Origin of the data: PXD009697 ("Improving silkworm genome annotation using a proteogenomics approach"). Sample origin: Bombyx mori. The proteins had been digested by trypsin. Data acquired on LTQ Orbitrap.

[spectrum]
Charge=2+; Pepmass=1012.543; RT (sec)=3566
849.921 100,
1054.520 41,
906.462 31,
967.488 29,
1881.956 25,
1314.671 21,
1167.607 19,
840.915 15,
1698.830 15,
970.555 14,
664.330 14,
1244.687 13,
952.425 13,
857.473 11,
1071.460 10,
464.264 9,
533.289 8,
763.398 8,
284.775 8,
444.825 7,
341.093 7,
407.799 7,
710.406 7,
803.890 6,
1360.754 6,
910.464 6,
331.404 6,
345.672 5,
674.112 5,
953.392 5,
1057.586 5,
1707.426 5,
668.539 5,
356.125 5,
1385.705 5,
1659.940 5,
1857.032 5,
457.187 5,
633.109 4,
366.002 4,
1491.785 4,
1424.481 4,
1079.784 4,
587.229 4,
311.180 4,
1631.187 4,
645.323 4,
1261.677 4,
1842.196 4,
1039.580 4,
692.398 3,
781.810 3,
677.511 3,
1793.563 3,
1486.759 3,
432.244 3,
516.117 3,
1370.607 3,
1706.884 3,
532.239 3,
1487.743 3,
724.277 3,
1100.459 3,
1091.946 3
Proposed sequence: VLLPDTAFISGFVMTLDGK (99%)
Mods: none; Elemental formula: C94H150N20O27S; Explained intensity: 64%; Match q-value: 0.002; Observed mass: 2023.071 Da
What each peak is: 432.244 y_4, 533.289 y_5, 664.330 y_6, 763.398 y_7, 910.464 y_8, 967.488 y_9, 1054.520 y_10, 1167.607 y_11, 1314.671 y_12, 1385.705 y_13, 1486.759 y_14, 1698.830 y_16, 849.921 y_16++, 906.462 y_17++, 710.406 b_7, 857.473 b_8, 970.555 b_9, 1057.586 b_10, 1261.677 b_12, 1360.754 b_13, 1491.785 b_14, 840.915 y_16-H2O++, 692.398 b_7-H2O, 1039.580 b_10-H2O, 532.239 internal PDTAF, 645.323 internal PDTAFI